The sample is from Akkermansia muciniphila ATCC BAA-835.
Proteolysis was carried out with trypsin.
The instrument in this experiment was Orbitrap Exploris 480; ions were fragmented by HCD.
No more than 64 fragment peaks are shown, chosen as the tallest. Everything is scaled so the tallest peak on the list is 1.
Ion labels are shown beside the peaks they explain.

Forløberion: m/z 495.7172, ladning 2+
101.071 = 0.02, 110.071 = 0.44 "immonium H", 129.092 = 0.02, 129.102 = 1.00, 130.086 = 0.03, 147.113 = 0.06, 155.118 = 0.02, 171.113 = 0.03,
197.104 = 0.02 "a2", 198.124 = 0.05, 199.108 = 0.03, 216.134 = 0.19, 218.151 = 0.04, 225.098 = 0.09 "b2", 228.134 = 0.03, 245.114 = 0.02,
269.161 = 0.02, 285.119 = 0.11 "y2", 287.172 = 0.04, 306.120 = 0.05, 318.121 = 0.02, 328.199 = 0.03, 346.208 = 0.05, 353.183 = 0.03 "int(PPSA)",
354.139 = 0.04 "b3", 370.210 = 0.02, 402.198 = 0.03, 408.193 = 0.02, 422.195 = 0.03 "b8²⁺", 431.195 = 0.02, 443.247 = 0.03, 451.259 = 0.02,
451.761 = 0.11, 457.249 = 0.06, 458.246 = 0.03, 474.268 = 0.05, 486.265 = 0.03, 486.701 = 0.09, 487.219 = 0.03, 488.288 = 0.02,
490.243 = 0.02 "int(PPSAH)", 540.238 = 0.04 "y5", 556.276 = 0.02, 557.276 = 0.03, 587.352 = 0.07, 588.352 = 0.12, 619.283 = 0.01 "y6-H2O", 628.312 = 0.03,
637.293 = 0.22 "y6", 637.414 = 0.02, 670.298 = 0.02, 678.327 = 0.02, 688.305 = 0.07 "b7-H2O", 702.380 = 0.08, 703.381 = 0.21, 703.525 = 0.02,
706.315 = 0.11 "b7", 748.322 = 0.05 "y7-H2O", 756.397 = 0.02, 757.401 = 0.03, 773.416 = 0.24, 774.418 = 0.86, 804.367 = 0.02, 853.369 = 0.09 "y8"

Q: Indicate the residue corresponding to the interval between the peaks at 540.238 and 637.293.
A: With a residue mass of 97.053, proline (P) matches the gap of 97.055.

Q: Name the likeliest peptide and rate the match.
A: HSEPPSAHE (99%)

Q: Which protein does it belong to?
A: Uncharacterized protein (Amuc_1326, B2UKM7), residues 141 to 149.

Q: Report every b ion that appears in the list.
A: b2, b3, b7 and b8.